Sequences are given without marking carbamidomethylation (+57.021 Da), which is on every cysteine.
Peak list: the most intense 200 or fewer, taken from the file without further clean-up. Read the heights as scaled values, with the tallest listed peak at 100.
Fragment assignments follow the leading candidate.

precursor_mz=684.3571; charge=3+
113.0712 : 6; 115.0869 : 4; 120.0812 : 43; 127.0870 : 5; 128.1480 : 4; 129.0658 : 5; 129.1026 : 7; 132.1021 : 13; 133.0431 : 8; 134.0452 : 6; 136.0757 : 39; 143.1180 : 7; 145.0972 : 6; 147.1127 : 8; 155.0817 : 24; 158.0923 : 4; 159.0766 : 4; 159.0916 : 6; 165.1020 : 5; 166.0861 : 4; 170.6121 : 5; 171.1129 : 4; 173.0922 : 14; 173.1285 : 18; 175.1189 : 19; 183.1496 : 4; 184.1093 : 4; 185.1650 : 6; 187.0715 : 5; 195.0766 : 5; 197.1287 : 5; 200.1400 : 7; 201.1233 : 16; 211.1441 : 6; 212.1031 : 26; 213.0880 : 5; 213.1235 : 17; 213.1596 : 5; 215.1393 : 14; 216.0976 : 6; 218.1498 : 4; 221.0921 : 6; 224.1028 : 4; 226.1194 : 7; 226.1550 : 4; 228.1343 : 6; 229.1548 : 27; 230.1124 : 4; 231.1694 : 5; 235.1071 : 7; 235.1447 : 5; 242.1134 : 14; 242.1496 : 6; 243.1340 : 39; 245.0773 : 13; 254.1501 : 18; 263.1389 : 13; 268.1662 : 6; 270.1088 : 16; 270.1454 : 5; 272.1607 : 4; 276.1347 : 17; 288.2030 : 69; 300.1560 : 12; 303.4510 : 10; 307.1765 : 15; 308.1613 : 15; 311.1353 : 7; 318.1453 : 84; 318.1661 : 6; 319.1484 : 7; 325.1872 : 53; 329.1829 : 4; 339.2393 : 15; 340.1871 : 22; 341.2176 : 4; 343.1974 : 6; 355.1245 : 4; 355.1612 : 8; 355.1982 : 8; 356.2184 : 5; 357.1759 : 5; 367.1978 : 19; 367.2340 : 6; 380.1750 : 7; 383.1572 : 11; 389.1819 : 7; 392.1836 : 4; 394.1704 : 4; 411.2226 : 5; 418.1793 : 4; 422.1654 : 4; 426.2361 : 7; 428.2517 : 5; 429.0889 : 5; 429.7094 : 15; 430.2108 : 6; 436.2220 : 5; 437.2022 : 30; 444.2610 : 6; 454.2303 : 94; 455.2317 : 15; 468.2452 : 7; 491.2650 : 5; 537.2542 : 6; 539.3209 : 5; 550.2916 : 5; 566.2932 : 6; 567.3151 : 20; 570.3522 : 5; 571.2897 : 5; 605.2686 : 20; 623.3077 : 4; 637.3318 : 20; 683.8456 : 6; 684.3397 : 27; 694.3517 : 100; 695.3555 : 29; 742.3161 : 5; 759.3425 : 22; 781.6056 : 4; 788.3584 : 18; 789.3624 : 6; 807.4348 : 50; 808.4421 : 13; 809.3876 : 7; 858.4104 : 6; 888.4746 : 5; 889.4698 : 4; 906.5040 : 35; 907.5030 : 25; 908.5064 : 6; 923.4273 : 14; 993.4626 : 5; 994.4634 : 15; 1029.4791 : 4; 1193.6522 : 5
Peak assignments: y1 at 175.1189; y2 at 288.2030; y4 at 566.2932; y5 at 637.3318; y6 at 694.3517; y7 at 807.4348; y8 at 906.5040; y11 at 1193.6522; y17++ at 888.4746; b2 at 276.1347; b5 at 605.2686; b7 at 759.3425; b8 at 858.4104; y1-NH3 at 158.0923; b7-NH3 at 742.3161; internal LGA at 242.1496; internal PGV at 254.1501; internal VLGA at 341.2176; internal YDL at 392.1836; Imm-F at 120.0812; Imm-Y at 136.0757; y6 isotope at 695.3555; y7 isotope at 808.4421; y8 isotope at 907.5030; y8 2nd isotope at 908.5064
Likeliest peptide: FQSQNPGVSTVVLGAYDLR [99%]
Modifications: none; Precursor mass error: +0.5 ppm; Bonds covered: 11 of 18; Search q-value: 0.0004; Species: Homo sapiens; Precursor neutral mass: 2050.049 Da; Cleavage: one end was not made by the enzyme

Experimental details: The sample was obtained from Homo sapiens. Experimental condition: material: sputum. The sample was digested using trypsin. Recorded on Q Exactive HF.